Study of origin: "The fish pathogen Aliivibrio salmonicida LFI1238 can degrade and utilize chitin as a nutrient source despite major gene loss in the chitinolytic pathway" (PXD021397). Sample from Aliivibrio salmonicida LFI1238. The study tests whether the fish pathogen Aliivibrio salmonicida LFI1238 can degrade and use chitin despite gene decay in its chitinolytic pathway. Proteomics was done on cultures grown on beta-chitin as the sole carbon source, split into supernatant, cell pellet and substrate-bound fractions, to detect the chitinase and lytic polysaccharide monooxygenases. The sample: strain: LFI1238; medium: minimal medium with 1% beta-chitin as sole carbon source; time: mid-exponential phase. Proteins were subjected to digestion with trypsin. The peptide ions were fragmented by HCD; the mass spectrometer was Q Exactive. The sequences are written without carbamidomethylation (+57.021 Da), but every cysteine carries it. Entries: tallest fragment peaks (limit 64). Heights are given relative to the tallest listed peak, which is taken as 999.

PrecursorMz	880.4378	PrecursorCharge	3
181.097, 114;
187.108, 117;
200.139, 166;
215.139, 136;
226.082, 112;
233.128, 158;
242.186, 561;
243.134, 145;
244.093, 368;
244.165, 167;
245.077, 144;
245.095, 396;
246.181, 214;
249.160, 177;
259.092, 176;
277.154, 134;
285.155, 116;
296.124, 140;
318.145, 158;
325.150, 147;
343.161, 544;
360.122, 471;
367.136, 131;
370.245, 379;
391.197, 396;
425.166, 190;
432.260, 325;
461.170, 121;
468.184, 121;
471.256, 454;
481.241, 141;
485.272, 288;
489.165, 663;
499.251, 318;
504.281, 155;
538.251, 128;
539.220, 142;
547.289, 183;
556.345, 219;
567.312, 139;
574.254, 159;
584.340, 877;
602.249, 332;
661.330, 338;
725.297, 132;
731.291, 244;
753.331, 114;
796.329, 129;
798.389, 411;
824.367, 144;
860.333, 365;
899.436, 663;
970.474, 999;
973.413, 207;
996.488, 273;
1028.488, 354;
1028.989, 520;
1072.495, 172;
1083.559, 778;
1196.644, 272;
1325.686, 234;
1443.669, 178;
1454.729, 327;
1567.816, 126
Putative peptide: LKQDVPM[Oxidation]DEIEEIIATHNDWVK
Probability: 0.99
PTMs: oxidation on M7
Calculated mass: 2638.2949 Da
Mass error: -1.2 ppm
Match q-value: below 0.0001
Observed mass: 2638.292 Da
Peak labels: y8 (970.474), b5 (584.340), y9 (1083.559), int. PM[Oxidation]DE (489.165), y7 (899.436), b2 (242.186), int. QDV (343.161), y17(2+) isotope (1028.989), int. PM[Oxidation]D (360.122), int. KQDV (471.256), y6 (798.389), int. PM[Oxidation] (245.095), b3 (370.245), int. QD (244.093), y17(2+) (1028.488), y5 (661.330), int. PM[Oxidation]DEI (602.249), y12 (1454.729), y3 (432.260), b4 (485.272), y17-CH4SO(2+) (996.488), y10 (1196.644), int. PM[Oxidation]DEIE (731.291), y11 (1325.686), a5 (556.345), y2 (246.181), y4 (547.289), b12 (1443.669), int. EE (259.092), b9 (1072.495), int. EI (243.134), int. DE (245.077), b5-NH3 (567.312), int. EI-CO (215.139), int. HND (367.136), y13 (1567.816), int. THND (468.184)